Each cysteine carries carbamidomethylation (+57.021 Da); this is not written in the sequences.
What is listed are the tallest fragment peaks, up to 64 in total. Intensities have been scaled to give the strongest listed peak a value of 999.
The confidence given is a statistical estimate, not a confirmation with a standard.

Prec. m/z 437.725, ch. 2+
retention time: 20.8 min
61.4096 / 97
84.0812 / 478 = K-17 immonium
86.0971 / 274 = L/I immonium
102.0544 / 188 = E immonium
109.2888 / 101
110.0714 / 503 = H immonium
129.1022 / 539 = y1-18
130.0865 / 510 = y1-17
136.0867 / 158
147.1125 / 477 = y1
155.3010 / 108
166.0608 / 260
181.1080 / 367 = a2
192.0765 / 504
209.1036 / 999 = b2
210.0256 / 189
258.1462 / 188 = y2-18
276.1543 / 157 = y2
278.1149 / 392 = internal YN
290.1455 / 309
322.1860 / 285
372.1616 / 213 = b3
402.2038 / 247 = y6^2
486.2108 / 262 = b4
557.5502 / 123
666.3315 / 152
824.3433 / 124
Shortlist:
#1 AHYNLEK | 99%
Modified residues: none; Chemical formula: C39H59N11O12; Bond coverage: 6 of 6; Protein: Ribosomal silencing factor RsfS (rsfS, Q97P97); Location: 96-102

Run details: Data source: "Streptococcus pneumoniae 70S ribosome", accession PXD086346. Source species: Streptococcus pneumoniae TIGR4. The sample was digested using trypsin. Spectra were acquired on Q Exactive HF.